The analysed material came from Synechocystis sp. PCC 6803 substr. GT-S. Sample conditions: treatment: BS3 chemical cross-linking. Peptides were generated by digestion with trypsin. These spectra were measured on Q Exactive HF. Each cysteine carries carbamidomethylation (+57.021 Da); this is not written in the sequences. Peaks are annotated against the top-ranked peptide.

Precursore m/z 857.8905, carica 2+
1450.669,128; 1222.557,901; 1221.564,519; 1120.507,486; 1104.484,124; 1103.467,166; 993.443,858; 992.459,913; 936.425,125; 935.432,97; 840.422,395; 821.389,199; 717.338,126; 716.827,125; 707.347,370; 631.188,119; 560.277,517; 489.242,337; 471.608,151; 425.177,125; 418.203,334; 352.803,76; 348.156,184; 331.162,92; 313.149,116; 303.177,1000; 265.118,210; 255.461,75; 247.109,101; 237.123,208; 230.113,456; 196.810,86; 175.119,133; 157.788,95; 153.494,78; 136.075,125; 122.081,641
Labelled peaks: y2 303.18 | y9 992.46 | y11 1221.56 | y5 560.28 | y10 1120.51 | internal TQ 230.11 | y6 707.35 | y4 489.24 | y3 418.20 | b2 265.12 | a2 237.12 | y7 821.39 | b3-H2O 348.16 | y1 175.12 | y13 1450.67 | immonium Y 136.08 | y13-H2O^2 716.83 | internal TTQ-H2O 313.15 | b2-H2O 247.11 | y8 935.43 | internal TTQ 331.16
Candidate peptides:
1. YTTQTQGNNFAADQR 99%
Modifications: none; Elemental formula: C71H107N23O27; Monoisotopic mass: 1713.7707 Da; Precursor mass error: -2.5 ppm; Bonds covered: 12 of 14; From protein: C-phycocyanin alpha subunit (cpcA, Q54715); Organism: Synechocystis sp.; Termini: one end was not made by the enzyme